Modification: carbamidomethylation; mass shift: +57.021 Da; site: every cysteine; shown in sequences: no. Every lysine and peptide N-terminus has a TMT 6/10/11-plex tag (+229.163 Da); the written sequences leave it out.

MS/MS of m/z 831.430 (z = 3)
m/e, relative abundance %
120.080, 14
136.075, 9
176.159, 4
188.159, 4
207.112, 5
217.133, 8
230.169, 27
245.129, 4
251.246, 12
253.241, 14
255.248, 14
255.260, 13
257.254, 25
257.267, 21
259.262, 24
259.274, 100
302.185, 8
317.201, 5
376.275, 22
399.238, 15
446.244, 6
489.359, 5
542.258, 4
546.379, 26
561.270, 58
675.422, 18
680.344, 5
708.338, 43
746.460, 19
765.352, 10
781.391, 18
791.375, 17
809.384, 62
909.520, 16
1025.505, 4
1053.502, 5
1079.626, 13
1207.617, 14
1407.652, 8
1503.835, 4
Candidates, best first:
1) SEDFTPFM[Oxidation]VNGIYAEGLK - 99%
Intensity explained: 57% | Bond coverage: 13 of 17 | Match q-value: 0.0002 | Source protein: Profilin (MGAL_10B003541, A0A8B6DWF4) | Residues: 76-93
Assignments: 120.080 [Imm-F]; 136.075 [Imm-Y]; 217.133 [internal PF-CO]; 230.169 [tag ion]; 245.129 [internal PF]; 317.201 [b1]; 376.275 [y1]; 446.244 [b2]; 489.359 [y2]; 546.379 [y3]; 561.270 [b3]; 675.422 [y4]; 680.344 [a4]; 708.338 [b4]; 746.460 [y5]; 781.391 [a5]; 791.375 [b5-H2O]; 809.384 [b5]; 909.520 [y6]; 1025.505 [a7]; 1053.502 [b7]; 1079.626 [y8]

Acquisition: The material is from Mytilus galloprovincialis. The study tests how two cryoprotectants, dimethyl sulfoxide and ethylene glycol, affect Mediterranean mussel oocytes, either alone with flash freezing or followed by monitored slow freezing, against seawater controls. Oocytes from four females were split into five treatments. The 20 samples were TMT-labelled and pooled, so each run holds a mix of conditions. Experimental condition: material: oocytes; multiplexed conditions: seawater control, DMSO 1.5 M, ethylene glycol 1.5 M, each cryoprotectant with flash freezing or monitored slow freezing; fraction: 5. Enzymatic digestion was performed using trypsin. Data acquired on LTQ Orbitrap Elite.